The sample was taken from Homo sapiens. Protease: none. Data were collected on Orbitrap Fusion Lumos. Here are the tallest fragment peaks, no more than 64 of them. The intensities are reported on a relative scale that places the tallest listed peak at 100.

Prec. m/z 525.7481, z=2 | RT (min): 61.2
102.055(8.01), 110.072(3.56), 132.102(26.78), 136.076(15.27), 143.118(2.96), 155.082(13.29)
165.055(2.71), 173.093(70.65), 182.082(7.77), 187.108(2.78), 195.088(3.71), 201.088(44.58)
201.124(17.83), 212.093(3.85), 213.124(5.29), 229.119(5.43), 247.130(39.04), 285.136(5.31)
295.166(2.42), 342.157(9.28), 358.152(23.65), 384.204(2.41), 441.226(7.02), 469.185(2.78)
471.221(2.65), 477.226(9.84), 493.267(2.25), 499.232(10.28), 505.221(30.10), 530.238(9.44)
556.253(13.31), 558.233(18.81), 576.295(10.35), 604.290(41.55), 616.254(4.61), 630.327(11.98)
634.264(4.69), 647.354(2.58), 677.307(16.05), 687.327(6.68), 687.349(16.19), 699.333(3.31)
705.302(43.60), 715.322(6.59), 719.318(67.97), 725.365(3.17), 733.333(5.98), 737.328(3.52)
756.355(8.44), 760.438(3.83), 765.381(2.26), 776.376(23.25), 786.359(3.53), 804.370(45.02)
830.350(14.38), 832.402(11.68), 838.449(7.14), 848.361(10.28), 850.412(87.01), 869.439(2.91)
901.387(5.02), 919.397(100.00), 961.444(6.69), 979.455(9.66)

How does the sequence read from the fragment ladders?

A neutral mass of 1049.482 Da follows from the precursor at m/z 525.7481 with charge 2+.

y ions read from the C-terminal end; the starting point is water plus a proton (19.018):
y1 132.102: +113.084 = L/I
y2 247.130: +115.028 = D
y4 493.267: +246.137 = a mass that would fit F + V
y5 630.327: +137.060 = H
y6 687.349: +57.022 = G
y7 850.412: +163.063 = Y
y8 979.455: +129.043 = E
Subtract the last y ion from the whole peptide (MH+): 71.03 = A

b ions read from the N-terminal end; the starting point is a proton (1.007):
b2 201.088: +200.081 = a mass that would fit A + E, or C + P
b(n) 558.233: +357.145 = a gap, not read here
b(n) 705.302: +147.069 = F
b(n) 804.370: +99.068 = V
b(n) 919.397: +115.027 = D
The whole peptide (MH+ - H2O) lies 113.08 above the last b ion, matching L/I

Peptide match AEYGHFVDI; calc. mass 1049.482 Da. The ladders do not distinguish L from I.

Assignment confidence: firm
Interpreted peaks: 132.102 [y1]; 247.130 [y2]; 493.267 [y4]; 630.327 [y5]; 687.349 [y6]; 850.412 [y7]; 979.455 [y8]; 201.088 [b2]; 558.233 [b5]; 705.302 [b6]; 804.370 [b7]; 919.397 [b8]; 229.119 [y2-H2O]; 832.402 [y7-H2O]; 961.444 [y8-H2O]; 786.359 [b7-H2O]; 901.387 [b8-H2O]; 173.093 [a2]; 530.238 [a5]; 677.307 [a6]; 776.376 [a7]; 195.088 [internal GH]; 285.136 [internal HF]; 342.157 [internal GHF]; 358.152 [internal YGH]; 384.204 [internal HFV]; 441.226 [internal GHFV]; 499.232 [internal HFVD]; 505.221 [internal YGHF]; 102.055 [imm E]; 110.072 [imm H]; 136.076 [imm Y]